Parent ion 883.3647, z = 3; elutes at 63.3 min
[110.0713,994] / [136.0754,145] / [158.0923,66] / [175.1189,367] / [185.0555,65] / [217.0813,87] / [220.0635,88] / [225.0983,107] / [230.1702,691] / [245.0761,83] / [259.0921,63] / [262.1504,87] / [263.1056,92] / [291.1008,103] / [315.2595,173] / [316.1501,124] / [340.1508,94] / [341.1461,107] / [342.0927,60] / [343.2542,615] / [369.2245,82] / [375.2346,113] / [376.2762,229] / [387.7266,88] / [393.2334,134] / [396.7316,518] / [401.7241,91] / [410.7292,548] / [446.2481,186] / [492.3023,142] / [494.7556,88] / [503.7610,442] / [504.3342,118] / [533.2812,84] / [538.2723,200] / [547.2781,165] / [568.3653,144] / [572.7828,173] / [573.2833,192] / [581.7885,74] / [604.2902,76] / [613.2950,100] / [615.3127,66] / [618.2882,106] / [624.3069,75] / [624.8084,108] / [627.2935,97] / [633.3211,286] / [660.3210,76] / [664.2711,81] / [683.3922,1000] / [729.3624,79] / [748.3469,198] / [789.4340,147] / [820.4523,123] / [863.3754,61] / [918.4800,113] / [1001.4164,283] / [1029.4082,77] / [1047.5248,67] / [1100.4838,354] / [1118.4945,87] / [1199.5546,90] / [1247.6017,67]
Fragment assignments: 175.1189 (y1 +R); 262.1504 (y2 +S); 375.2346 (y3 +L); 633.3211 (y5 +EE); 748.3469 (y6 +D); 863.3754 (y7 +D); 343.2542 (b1 +(tmt)-L); 568.3653 (b3 +PQ); 683.3922 (b4 +D); 820.4523 (b5 +H); 410.7292 (b5^2+); 446.2481 (b6^2+ +A); 503.7610 (b7^2+ +D); 158.0923 (y1-17); 615.3127 (y5-18); 1118.4945 (y10-98); 401.7241 (b5-18^2+); 494.7556 (b7-18^2+); 538.2723 (b8-98^2+); 618.2882 (b9-98^2+); 315.2595 (a1); 217.0813 (int(DE-28)); 245.0761 (int(DE)); 259.0921 (int(EE)); 341.1461 (int(PQD)); 664.2711 (int(PQDHAD)); 110.0713 (H immonium); 230.1702 (tag ion)
Call: (tmt)-LPQDHADS(ph)C(cam)VVSS(ph)DDEELSR (prob. 0.50); (tmt)-LPQDHADS(ph)C(cam)VVS(ph)SDDEELSR (prob. 0.40)
The doubt is over which residue is modified.
From protein: E3 ubiquitin-protein ligase RNF4 (RNF4, P78317)
Taxon: Homo sapiens
Observed mass: 2647.072 Da

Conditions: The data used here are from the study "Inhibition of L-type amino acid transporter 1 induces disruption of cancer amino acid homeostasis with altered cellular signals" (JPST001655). The sample was obtained from Homo sapiens. Conditions of this sample: material: biliary tract cancer cells; strain: KKU-100; time: 15 min; extract: Fe(III)-IMAC phosphopeptide enrichment. The digestion used trypsin. Acquisition instrument: Q Exactive.